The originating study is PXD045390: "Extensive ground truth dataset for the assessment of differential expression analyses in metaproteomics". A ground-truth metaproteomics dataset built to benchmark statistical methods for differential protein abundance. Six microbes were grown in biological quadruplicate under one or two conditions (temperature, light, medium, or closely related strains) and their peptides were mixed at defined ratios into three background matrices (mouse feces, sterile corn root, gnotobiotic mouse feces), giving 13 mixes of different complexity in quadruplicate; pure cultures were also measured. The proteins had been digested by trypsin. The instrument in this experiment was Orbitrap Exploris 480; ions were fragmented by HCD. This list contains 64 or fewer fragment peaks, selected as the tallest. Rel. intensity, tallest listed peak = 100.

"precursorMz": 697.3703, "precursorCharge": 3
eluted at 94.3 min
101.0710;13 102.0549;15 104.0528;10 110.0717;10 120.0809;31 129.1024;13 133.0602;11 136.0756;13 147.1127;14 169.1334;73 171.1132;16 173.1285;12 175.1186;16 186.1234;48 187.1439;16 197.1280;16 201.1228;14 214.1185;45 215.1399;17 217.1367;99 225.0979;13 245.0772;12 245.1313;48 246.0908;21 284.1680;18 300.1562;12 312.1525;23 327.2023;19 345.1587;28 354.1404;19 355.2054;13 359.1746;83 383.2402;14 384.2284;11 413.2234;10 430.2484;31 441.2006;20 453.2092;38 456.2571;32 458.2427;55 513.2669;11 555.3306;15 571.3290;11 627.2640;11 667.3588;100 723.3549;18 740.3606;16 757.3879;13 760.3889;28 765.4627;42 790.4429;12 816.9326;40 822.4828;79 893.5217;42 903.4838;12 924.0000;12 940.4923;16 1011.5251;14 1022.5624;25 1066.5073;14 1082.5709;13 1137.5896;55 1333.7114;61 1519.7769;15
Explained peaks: imm(E) at 102.0549, imm(M) at 104.0528, imm(H) at 110.0717, y1-18 at 129.1024, y1 at 147.1127, internal PV-28 at 169.1334, internal IG at 171.1132, internal VT-28 at 173.1285, internal NV-28 at 186.1234, internal PV at 197.1280, internal VT at 201.1228, internal NV at 214.1185, a2 at 217.1367, internal DE at 245.0772, b2 at 245.1313, internal MN at 246.0908, y2 at 284.1680, internal IGE at 300.1562, internal PVD at 312.1525, internal NVI at 327.2023, internal MNV at 345.1587, y3 at 355.2054, b3 at 359.1746, a4 at 430.2484, internal EPVD at 441.2006, y4 at 456.2571, b4 at 458.2427, y5 at 555.3306, b5 at 571.3290, y13(2+) at 667.3588, b7-17 at 740.3606, b7 at 757.3879, y15(2+) at 760.3889, y7 at 765.4627, y16(2+) at 816.9326, y8 at 822.4828, y9 at 893.5217, y10 at 1022.5624, y11 at 1137.5896, y13 at 1333.7114, y15 at 1519.7769
Sequence: IMNVIGEPVDEAGPLVTAHK
Confidence in the match: confident
Modified residues: none | Formula: C92H152N24O29S | Monoisotopic mass: 2089.0878 Da | Error: +0.6 ppm | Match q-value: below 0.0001 | Neutral mass: 2089.089 Da | Order not shown by the fragments: I1-M2, G6-E7, P8-V9, P14-L15